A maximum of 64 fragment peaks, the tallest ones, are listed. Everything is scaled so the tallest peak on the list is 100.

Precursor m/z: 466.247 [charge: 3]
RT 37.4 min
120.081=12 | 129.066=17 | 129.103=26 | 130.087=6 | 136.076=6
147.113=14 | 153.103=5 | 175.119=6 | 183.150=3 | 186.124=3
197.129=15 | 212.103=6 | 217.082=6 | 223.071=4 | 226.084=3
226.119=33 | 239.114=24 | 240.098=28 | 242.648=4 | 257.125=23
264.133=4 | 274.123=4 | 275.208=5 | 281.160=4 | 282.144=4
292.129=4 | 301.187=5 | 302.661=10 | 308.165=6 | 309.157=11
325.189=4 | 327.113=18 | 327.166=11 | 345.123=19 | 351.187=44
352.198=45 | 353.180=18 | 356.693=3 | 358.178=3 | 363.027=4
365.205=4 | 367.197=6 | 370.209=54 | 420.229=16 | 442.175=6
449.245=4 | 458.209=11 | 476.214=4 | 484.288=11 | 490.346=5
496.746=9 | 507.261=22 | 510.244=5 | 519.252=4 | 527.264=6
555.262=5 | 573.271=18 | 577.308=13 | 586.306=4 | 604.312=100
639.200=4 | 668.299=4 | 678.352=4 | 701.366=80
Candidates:
  QQLPQTPPSC[Carbamidomethyl]LK (secure)
Modifications: carbamidomethylation on C10; Chemical formula: C60H101N17O19S; Monoisotopic mass: 1395.7180 Da; Matched intensity: 76%; Organism: Homo sapiens; Residues the ladder does not order: P4-T6, C10-L11
Peak labels:
- y1-H2O, 129.103
- y1-NH3, 130.087
- y1, 147.113
- internal-PQ, 226.119
- b2-H2O, 239.114
- b2-NH3, 240.098
- b2, 257.125
- internal-PPS-H2O, 264.133
- internal-C[Carbamidomethyl]L, 274.123
- internal-PPS, 282.144
- y5(2+), 302.661
- internal-PQT-H2O, 309.157
- internal-PSC[Carbamidomethyl]-H2O, 327.113
- internal-PQT, 327.166
- internal-PSC[Carbamidomethyl], 345.123
- y6(2+), 351.187
- b3-H2O, 352.198
- b3-NH3, 353.180
- b3, 370.209
- y3, 420.229
- internal-PPSC[Carbamidomethyl], 442.175
- internal-PSC[Carbamidomethyl]L, 458.209
- y4, 507.261
- internal-PPSC[Carbamidomethyl]L, 555.262
- b5-H2O, 577.308
- y5-H2O, 586.306
- y5, 604.312
- b6-H2O, 678.352
- y6, 701.366

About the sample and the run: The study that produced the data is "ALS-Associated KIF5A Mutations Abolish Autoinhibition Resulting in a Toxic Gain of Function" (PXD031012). Sample organism: Homo sapiens. The study asks how ALS-linked KIF5A mutations causing exon 27 skipping alter the motor protein's function and interactions. V5-tagged wild-type KIF5A or the ALS mutant lacking exon 27 was expressed in a neuroblastoma cell line, immunoprecipitated, and its interacting proteins were identified by LC-MS/MS. Sample details: strain: SK-N-AS; material: cell lysate; genotype: V5-KIF5A wild type; treatment: anti-V5 immunoprecipitation; time: 24 h after transfection; extract: V5 immunoprecipitate eluate; method: nanoLC C18, positive mode, DDA, Q Exactive. Digested with trypsin.